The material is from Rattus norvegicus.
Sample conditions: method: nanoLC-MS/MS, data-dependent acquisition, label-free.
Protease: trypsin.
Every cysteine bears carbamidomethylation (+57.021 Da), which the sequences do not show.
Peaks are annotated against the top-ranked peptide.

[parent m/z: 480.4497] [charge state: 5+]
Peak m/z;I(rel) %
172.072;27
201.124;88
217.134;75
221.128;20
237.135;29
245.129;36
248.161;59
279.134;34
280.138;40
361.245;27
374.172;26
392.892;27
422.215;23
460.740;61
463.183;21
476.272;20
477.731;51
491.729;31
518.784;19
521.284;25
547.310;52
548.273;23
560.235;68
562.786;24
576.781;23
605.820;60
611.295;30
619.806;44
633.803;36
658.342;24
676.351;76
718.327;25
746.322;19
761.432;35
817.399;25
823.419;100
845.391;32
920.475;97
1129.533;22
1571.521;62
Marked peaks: 248.161 = y2, 361.245 = y3, 476.272 = y4, 547.310 = y5, 676.351 = y6, 823.419 = y7, 920.475 = y8, 460.740 = y8(2+), 521.284 = b5, 658.342 = y6-H2O, 374.172 = internal-PFE, 422.215 = internal-NGIH, 463.183 = internal-FEAD, 560.235 = internal-PFEAD
Interpretation: VNGIHVVEHEGGHLPFEADITK (probable)
PTMs: none; Formula: C107H164N30O33; Monoisotopic mass: 2397.2077 Da; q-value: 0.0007; Protein match: Beta-glucuronidase (Gusb, P06760); Residues: 134-155; Protein's organism: Rattus norvegicus; Specificity: one end was not made by the enzyme; Residues whose order the peaks leave open: V1-H5, V6-L14, T21-K22